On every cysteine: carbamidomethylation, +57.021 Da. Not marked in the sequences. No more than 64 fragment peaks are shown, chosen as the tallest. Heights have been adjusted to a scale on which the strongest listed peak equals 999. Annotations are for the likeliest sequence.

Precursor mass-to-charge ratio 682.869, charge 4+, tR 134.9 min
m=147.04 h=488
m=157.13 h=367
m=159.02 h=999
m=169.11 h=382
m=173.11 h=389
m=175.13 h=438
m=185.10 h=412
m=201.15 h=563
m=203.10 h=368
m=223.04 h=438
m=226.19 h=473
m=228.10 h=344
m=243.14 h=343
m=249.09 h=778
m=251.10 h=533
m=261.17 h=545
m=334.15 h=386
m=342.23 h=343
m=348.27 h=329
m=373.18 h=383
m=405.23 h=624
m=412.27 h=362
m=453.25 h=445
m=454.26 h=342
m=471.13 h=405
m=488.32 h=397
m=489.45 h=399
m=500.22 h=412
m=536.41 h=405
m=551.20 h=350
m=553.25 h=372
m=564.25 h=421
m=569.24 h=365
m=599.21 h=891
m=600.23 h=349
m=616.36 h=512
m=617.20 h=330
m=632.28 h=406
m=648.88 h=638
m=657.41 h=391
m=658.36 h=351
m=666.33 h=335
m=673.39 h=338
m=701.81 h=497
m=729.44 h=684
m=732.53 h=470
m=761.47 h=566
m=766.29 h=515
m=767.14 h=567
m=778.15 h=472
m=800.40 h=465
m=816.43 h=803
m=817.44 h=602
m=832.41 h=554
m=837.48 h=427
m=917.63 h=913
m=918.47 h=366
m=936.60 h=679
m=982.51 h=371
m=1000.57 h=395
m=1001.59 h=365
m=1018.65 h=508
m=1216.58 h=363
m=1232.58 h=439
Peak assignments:
y1 +K 147.04
y2 +N 261.17
y4 +NL 488.32
y5 +Q 616.36
y6 +I 729.44
y7 +S 816.43
y8 +T 917.63
y9 +T 1018.65
y17++ 982.51
b4 453.25
b8++ 412.27
b9 +L 936.60
b12++ +YLT 657.41
b18++ 1000.57
y2-H2O 243.14
a2 169.11
y8 iso1 918.47
Suggested sequence: VPQKVDVGLYLTFSYTTSIQNLNK [confident]
Molecular formula: C125H198N30O38 | Calculated mass: 2727.4483 Da | Source protein: Lactotransferrin (Ltf, P08071) | Protein positions: 328-351 | Species: Mus musculus | Precursor neutral mass: 2727.447 Da

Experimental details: The sample under study is from Mus musculus. Protease: trypsin. Fragments were measured at unit resolution, so match them within 0.5 m/z.